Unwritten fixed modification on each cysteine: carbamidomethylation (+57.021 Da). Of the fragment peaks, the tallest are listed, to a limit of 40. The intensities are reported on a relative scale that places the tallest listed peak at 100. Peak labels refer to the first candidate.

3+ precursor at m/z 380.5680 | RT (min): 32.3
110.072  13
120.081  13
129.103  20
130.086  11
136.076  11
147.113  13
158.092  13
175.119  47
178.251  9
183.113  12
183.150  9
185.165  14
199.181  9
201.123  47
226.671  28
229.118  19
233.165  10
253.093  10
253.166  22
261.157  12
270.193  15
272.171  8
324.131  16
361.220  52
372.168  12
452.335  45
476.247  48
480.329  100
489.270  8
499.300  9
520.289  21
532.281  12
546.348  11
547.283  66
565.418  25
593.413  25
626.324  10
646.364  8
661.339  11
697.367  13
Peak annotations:
- y1, 175.119
- y3, 361.220
- y4, 476.247
- y5, 547.283
- b2, 270.193
- b4, 480.329
- b5, 593.413
- y1-NH3, 158.092
- b2-NH3, 253.166
- a4, 452.335
- a5, 565.418
Best hit: LRPLIADSVR
Confidence: high, 99%
Chemical formula: C50H90N16O14
Theoretical neutral mass: 1138.6822 Da
Error: -0.1 ppm
Matched intensity: 53%
Bonds covered: 6 of 9
Neutral mass: 1138.682 Da

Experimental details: Sample origin: Moorella thermoacetica ATCC 39073. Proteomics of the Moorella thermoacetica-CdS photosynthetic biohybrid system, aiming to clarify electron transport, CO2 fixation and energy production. Digested with trypsin. Run on Orbitrap Fusion Lumos, fragmented with HCD.